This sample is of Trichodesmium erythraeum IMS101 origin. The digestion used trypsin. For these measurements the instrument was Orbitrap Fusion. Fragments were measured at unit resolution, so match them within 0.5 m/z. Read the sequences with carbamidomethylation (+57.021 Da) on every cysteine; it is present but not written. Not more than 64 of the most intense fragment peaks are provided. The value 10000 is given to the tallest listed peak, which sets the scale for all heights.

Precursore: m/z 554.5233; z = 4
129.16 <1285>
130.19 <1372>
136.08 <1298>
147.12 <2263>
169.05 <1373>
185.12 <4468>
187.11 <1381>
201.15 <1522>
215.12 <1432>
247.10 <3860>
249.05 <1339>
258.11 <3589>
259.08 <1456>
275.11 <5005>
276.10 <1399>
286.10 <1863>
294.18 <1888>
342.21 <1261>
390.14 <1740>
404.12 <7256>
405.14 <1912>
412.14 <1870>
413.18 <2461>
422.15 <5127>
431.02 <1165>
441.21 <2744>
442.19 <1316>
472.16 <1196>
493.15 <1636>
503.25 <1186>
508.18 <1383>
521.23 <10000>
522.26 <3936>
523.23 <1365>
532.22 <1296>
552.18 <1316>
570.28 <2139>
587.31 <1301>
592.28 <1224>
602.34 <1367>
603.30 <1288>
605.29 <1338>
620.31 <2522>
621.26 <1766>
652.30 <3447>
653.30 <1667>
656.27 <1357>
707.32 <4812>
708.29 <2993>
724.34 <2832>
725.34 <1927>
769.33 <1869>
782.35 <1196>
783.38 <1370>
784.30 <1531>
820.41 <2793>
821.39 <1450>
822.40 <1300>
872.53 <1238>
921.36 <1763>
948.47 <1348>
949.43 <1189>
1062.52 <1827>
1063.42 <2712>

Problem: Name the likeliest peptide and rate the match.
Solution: HHFVVEGAEFNQLHEFFK (99%)

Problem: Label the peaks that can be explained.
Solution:
y1 147.12
a2 247.10
b2 275.11
y2 294.18
b3 422.15
y3 441.21
b4-H2O 503.25
b4 521.23
b4 isotope 522.26
y4 570.28
a5 or b15 3+ 592.28
b5-H2O 602.34
y9 2+ 605.29
b5 620.31
y5 707.32
y6 820.41
y6 isotope 821.39
y7 948.47
y8 1062.52

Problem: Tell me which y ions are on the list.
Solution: y1, y2, y3, y4, y5, y6, y7, y8 and y9.

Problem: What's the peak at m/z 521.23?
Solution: The ion at m/z 521.23 is b4, corresponding to the first 4 residues (HHFV), charge 1+.

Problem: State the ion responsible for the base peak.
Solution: The peak at m/z 521.23 is b4: the first 4 residues (HHFV), charge 1+.